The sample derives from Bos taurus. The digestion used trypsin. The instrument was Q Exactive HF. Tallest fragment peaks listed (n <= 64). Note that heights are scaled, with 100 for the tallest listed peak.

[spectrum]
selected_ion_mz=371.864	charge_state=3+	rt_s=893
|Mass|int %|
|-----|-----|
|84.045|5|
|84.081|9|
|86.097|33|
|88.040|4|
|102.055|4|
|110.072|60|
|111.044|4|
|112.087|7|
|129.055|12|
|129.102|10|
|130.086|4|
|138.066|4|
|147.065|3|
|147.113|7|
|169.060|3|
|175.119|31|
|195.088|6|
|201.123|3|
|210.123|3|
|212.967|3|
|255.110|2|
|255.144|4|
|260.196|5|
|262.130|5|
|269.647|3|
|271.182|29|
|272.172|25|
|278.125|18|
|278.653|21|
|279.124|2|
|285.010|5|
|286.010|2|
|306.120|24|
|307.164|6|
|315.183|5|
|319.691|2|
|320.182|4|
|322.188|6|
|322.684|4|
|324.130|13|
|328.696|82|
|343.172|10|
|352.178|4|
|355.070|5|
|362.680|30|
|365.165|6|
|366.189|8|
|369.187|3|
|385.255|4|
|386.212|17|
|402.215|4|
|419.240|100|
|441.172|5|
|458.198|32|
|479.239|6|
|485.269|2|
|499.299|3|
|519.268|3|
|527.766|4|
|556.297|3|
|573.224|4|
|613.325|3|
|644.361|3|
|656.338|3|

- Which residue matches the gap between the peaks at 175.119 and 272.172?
  The two peaks differ by 97.053; this matches proline (P), residue mass 97.053.

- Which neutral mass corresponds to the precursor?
  Multiplying (m/z − 1.00728) by 3 gives a neutral mass of 1112.570 Da.

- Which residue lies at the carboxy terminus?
  That is arginine (R).

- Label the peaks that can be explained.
  m/z 86.097: imm(L/I)
m/z 88.040: imm(D)
m/z 112.087: imm(R-NH3)
m/z 175.119: y1
m/z 255.144: y2-NH3
m/z 271.182: y4 2+
m/z 272.172: y2
m/z 319.691: y5-H2O 2+
m/z 320.182: y5-NH3 2+
m/z 328.696: y5 2+
m/z 343.172: b3
m/z 365.165: b6 2+
m/z 366.189: precursor-NH3 3+
m/z 385.255: y3
m/z 386.212: y6 2+
m/z 441.172: b4-NH3
m/z 458.198: b4
m/z 479.239: y8 2+
m/z 573.224: b5

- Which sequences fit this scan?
  RADDDRIPR
Probability: 99%